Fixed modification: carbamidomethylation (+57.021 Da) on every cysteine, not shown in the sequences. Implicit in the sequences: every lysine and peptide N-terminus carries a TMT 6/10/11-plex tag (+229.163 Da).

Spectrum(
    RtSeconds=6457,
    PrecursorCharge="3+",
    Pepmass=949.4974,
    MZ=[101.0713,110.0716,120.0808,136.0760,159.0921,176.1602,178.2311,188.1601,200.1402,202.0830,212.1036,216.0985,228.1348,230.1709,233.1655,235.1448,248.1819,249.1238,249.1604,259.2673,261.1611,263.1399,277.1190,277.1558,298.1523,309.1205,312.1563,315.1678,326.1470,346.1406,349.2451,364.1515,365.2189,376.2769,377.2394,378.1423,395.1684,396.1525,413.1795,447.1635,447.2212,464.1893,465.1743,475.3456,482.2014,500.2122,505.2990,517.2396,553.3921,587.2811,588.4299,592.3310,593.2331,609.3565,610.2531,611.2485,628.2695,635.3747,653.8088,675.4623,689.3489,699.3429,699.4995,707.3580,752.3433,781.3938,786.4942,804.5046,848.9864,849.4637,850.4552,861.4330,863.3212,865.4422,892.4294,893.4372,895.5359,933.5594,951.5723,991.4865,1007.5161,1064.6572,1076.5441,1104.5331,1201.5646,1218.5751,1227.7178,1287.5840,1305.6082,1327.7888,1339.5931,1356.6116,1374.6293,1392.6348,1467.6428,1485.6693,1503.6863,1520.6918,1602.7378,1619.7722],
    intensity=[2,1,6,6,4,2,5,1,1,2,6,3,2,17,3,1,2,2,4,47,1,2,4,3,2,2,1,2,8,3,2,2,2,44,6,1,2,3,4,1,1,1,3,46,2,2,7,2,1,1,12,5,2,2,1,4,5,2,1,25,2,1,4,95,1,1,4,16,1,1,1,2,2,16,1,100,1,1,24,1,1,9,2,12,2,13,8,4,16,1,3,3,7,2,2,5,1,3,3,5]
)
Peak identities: y1 +K (376.2769), y2 +V (475.3456), y3 +L (588.4299), y4 +S (675.4623), y5 +E (804.5046), y6 +F (951.5723), y7 +L (1064.6572), y8 +Y (1227.7178), b1 +F (377.2394), b2 +Q (505.2990), b3 +S (592.3310), b4 +D (707.3580), b5 +W (893.4372), b7 +PN (1104.5331), b8 +N (1218.5751), b9 +S (1305.6082), b10 +S (1392.6348), b11 +Q (1520.6918), b12 +V (1619.7722), y5-H2O (786.4942), y6-H2O (933.5594), b4-H2O (689.3489), b10-H2O (1374.6293), b11-NH3 (1503.6863), b12-NH3 (1602.7378), a1 (349.2451), a5 (865.4422), a7 (1076.5441), QV-CO internal (200.1402), NS internal (202.0830), PN internal (212.1036), QS internal (216.0985), QV internal (228.1348), LF-CO internal (233.1655), VY-CO internal (235.1448), FE-CO internal (249.1238), YL-CO internal (249.1604), LF internal (261.1611), VY internal (263.1399), FE internal (277.1190), YL internal (277.1558), SQV internal (315.1678), PNN internal (326.1470), FES-H2O internal (346.1406), FES internal (364.1515), PNNS internal (413.1795), PNNSS internal (500.2122), PNNSSQ internal (628.2695), imm(Q) (101.0713), imm(F) (120.0808), imm(Y) (136.0760), imm(W) (159.0921), intact tag (230.1709)
Top candidate: FQSDWPNNSSQVYLFESLVK 0.99
Precursor error: +0.4 ppm; Bond coverage: 18 of 19; Protein match: Sporulation protein YdcC (ydcC, P96619); Order taken from the database: P6-N7

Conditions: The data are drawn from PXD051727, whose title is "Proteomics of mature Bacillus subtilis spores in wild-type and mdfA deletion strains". In terms of species, the sample is from Bacillus subtilis PY79. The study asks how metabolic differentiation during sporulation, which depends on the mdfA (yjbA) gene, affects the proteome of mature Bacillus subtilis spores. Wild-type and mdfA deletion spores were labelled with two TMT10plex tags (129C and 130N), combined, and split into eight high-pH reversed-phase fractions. Conditions of this sample: strain: PY79; material: mature spores; extract: high pH reversed-phase peptide fraction; fraction: 6. The digest was prepared with trypsin. MS used: Orbitrap Fusion.